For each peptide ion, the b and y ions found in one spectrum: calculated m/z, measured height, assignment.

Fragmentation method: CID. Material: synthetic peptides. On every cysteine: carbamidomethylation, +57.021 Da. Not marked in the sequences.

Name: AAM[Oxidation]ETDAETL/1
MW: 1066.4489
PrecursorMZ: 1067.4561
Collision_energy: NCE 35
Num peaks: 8
419.159 3 b4
520.207 4 b5
635.234 11 b6
649.304 3 y6
706.271 24 b7
835.314 100 b8
925.382 5 y8
936.362 82 b9

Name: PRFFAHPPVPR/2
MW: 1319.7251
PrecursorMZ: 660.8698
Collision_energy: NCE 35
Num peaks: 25
254.161 20 b2
272.172 12 y2
371.240 2 y3
378.701 8 b6++
387.224 2 y7++
401.230 4 b3
427.227 10 b7++
460.759 2 y8++
468.293 9 y4
475.753 4 b8++
525.288 17 b9++
534.293 7 y9++
548.298 22 b4
565.346 100 y5
573.814 7 b10++
612.343 21 y10++
619.335 14 b5
702.405 24 y6
756.394 89 b6
773.442 15 y7
853.447 4 b7
920.510 18 y8
1049.568 32 b9
1067.578 63 y9
1146.621 10 b10

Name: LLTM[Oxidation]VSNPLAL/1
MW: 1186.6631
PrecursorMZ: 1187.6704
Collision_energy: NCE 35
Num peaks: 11
413.276 3 y4
527.319 2 y5
574.327 7 b5
661.359 2 b6
713.419 2 y7
775.402 33 b7
860.455 3 y8
872.455 6 b8
961.502 5 y9
985.539 36 b9
1056.576 100 b10

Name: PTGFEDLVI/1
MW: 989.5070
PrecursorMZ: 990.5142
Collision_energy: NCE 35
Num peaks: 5
403.198 3 b4
532.240 17 b5
647.267 26 b6
760.351 24 b7
859.420 100 b8

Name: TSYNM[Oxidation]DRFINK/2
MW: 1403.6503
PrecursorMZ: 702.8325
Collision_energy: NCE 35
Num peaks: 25
261.156 43 y2
339.208 2 y5++
352.150 2 b3
374.240 10 y3
442.682 3 b7++
466.193 7 b4
470.239 3 y7++
516.216 7 b8++
521.308 20 y4
527.261 20 y8++
572.758 6 b9++
608.793 74 y9++
613.229 7 b5
629.780 11 b10++
652.309 31 y10++
677.409 100 y5
728.256 31 b6
792.436 16 y6
884.357 15 b7
939.472 13 y7
1031.425 19 b8
1053.515 17 y8
1144.509 95 b9
1216.578 6 y9
1258.552 32 b10

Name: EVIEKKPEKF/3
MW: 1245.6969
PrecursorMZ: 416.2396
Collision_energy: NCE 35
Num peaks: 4
388.737 100 y6++
453.258 33 y7++
509.800 100 y8++
541.316 100 b9++

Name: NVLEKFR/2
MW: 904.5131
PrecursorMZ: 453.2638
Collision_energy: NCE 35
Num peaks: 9
175.119 5 y1
214.119 20 b2
322.187 11 y2
327.203 11 b3
346.708 30 y5++
396.242 11 y6++
579.325 34 y4
692.409 100 y5
731.409 2 b6

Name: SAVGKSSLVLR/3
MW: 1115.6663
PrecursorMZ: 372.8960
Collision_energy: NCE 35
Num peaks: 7
159.076 10 b2
258.145 2 b3
288.203 4 y2
387.271 6 y3
430.272 15 y8++
479.806 100 y9++
515.324 2 y10++

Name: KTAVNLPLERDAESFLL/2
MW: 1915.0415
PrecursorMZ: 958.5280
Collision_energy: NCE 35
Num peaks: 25
400.255 1 b4
514.298 2 b5
619.349 1 b11++
627.382 9 b6
679.366 1 y6
719.388 12 b13++
762.904 4 b14++
836.439 22 b15++
837.519 18 b8
843.957 1 y15++
892.981 100 b16++
894.481 4 y16++
950.494 5 y8
966.562 1 b9
1079.537 3 y9
1122.663 1 b10
1237.690 9 b11
1289.674 44 y11
1308.727 3 b12
1402.758 6 y12
1437.770 4 b13
1516.801 8 y13
1615.869 2 y14
1686.906 3 y15
1787.954 2 y16

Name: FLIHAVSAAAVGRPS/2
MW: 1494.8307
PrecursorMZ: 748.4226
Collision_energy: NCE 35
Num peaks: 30
261.160 3 b2
359.204 3 y3
416.225 18 y4
455.761 3 b9++
511.303 10 b4
515.294 11 y5
540.814 3 b11++
561.804 41 y12++
569.324 5 b12++
582.340 25 b5
586.331 18 y6
618.346 8 y13++
647.375 100 b13++
657.368 16 y7
674.888 2 y14++
681.408 27 b6
695.901 11 b14++
728.405 11 y8
768.440 7 b7
815.437 48 y9
839.477 7 b8
910.515 10 b9
914.505 45 y10
981.552 11 b10
985.543 43 y11
1080.620 14 b11
1122.601 13 y12
1137.641 4 b12
1235.686 2 y13
1293.743 37 b13

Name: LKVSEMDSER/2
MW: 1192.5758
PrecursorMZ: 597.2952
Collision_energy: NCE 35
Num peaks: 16
175.119 1 y1
242.186 20 b2
341.255 16 b3
391.194 15 y3
428.287 2 b4
506.221 7 y4
540.753 27 y9++
557.329 6 b5
637.261 16 y5
688.370 4 b6
766.304 12 y6
803.397 11 b7
853.336 70 y7
952.404 100 y8
1019.471 4 b9
1080.499 1 y9

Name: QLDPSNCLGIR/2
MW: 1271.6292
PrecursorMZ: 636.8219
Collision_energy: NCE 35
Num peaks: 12
242.150 6 b2
288.203 3 y2
345.224 26 y3
357.177 13 b3
458.737 100 y8++
516.251 23 y9++
618.339 29 y5
732.382 10 y6
819.414 6 y7
916.467 52 y8
985.441 3 b9
1031.494 29 y9

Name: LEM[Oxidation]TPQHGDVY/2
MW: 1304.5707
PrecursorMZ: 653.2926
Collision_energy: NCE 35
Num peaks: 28
243.134 12 b2
281.150 14 y2
295.632 2 y5++
359.661 4 y6++
390.169 9 b3
396.177 2 y3
408.188 2 y7++
427.197 4 b7++
453.198 3 y4
455.708 3 b8++
458.712 4 y8++
491.217 16 b4
513.221 48 b9++
532.229 19 y9++
562.756 100 b10++
588.270 13 b5
590.257 22 y5
596.751 14 y10++
716.328 9 b6
718.315 4 y6
815.368 65 y7
853.387 27 b7
910.409 4 b8
916.416 32 y8
1025.436 40 b9
1063.451 38 y9
1124.504 29 b10
1192.494 1 y10